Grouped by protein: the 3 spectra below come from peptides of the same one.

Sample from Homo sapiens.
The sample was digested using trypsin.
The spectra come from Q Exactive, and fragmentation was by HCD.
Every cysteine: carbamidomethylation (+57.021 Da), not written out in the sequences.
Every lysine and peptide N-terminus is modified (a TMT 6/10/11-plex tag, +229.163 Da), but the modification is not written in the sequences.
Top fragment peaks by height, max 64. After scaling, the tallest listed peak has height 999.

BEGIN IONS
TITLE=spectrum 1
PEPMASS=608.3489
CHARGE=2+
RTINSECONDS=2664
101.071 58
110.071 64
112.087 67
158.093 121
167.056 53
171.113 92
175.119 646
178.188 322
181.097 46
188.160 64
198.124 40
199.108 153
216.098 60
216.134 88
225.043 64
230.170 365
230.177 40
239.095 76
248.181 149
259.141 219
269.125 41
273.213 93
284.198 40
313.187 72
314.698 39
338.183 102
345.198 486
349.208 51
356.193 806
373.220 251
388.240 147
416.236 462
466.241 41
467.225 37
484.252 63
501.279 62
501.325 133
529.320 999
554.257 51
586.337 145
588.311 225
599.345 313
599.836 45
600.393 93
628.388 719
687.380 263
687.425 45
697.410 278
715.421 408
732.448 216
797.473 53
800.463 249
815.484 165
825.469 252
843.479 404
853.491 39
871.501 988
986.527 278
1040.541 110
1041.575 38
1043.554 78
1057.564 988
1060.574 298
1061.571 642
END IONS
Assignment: DALVSQPTR (99%)
What each peak is:
| m/z | ion |
|---|---|
| 101.071 | Imm-Q |
| 112.087 | Imm-R-NH3 |
| 158.093 | y1-NH3 |
| 171.113 | int PT-CO |
| 175.119 | y1 |
| 181.097 | int PT-H2O |
| 199.108 | int PT |
| 216.098 | int SQ |
| 230.170 | intact tag |
| 259.141 | y2-NH3 |
| 284.198 | int ALV |
| 345.198 | b1 |
| 356.193 | y3-NH3 |
| 373.220 | y3 |
| 388.240 | a2 |
| 416.236 | b2 |
| 484.252 | y4-NH3 |
| 501.279 | y4 |
| 501.325 | a3 |
| 529.320 | b3 |
| 588.311 | y5 |
| 599.345 | prec-H2O²⁺ |
| 599.836 | prec-NH3²⁺ |
| 600.393 | a4 |
| 628.388 | b4 |
| 687.380 | y6 |
| 687.425 | a5 |
| 697.410 | b5-H2O |
| 715.421 | b5 |
| 800.463 | y7 |
| 815.484 | a6 |
| 825.469 | b6-H2O |
| 843.479 | b6 |
| 853.491 | y8-H2O |
| 871.501 | y8 |
| 1041.575 | b8 |

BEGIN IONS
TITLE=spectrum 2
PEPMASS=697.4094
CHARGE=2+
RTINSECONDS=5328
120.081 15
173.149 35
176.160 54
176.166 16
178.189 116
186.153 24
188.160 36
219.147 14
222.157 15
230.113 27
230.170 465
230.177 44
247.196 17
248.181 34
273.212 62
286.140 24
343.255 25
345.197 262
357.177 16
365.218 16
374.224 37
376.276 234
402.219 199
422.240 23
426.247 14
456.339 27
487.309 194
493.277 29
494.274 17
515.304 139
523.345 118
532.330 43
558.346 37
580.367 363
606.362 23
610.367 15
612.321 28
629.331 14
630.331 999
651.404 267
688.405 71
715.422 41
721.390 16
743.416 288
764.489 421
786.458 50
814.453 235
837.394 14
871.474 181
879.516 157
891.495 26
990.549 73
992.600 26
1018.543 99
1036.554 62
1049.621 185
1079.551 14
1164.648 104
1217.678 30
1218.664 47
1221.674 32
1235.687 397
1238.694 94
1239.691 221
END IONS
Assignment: DGIDLAGFK (99%)
What each peak is:
| m/z | ion |
|---|---|
| 120.081 | Imm-F |
| 230.170 | intact tag |
| 286.140 | int GID |
| 345.197 | b1 |
| 357.177 | int DLAG |
| 374.224 | a2 |
| 376.276 | y1 |
| 402.219 | b2 |
| 487.309 | a3 |
| 515.304 | b3 |
| 523.345 | y2 |
| 580.367 | y3 |
| 612.321 | b4-H2O |
| 630.331 | b4 |
| 651.404 | y4 |
| 688.405 | prec-H2O²⁺ |
| 715.422 | a5 |
| 743.416 | b5 |
| 764.489 | y5 |
| 786.458 | a6 |
| 814.453 | b6 |
| 871.474 | b7 |
| 879.516 | y6 |
| 990.549 | a8 |
| 992.600 | y7 |
| 1018.543 | b8 |
| 1049.621 | y8 |

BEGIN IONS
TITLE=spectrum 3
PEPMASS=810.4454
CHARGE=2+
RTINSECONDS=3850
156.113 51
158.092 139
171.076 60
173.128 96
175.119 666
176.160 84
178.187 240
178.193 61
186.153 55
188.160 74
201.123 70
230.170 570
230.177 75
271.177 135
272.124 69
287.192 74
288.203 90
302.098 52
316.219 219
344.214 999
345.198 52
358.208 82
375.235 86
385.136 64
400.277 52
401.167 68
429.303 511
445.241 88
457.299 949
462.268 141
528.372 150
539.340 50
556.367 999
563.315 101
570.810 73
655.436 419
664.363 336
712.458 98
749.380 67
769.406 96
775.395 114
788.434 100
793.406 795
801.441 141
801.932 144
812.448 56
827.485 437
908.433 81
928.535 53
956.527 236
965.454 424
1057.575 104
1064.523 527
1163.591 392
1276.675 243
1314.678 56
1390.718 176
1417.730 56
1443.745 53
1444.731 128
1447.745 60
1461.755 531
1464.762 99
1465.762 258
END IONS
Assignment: NLVVGDETTSSLR (99%)
What each peak is:
| m/z | ion |
|---|---|
| 158.092 | y1-NH3 |
| 173.128 | int SL-CO |
| 175.119 | y1 |
| 201.123 | int SL |
| 230.170 | intact tag |
| 271.177 | y2-NH3 |
| 272.124 | int VGD |
| 288.203 | y2 |
| 302.098 | int GDE |
| 316.219 | a1 |
| 344.214 | b1 |
| 358.208 | y3-NH3 |
| 375.235 | y3 |
| 401.167 | int VGDE |
| 429.303 | a2 |
| 445.241 | y4-NH3 |
| 457.299 | b2 |
| 462.268 | y4 |
| 528.372 | a3 |
| 539.340 | b3-NH3 |
| 556.367 | b3 |
| 563.315 | y5 |
| 655.436 | b4 |
| 664.363 | y6 |
| 712.458 | b5 |
| 775.395 | y7-H2O |
| 793.406 | y7 |
| 801.441 | prec-H2O²⁺ |
| 801.932 | prec-NH3²⁺ |
| 827.485 | b6 |
| 908.433 | y8 |
| 928.535 | a7 |
| 956.527 | b7 |
| 965.454 | y9 |
| 1057.575 | b8 |
| 1064.523 | y10 |
| 1163.591 | y11 |
| 1276.675 | y12 |
| 1314.678 | b11-H2O |

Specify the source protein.
Collagen alpha-1(XIV) chain (COL14A1, Q05707).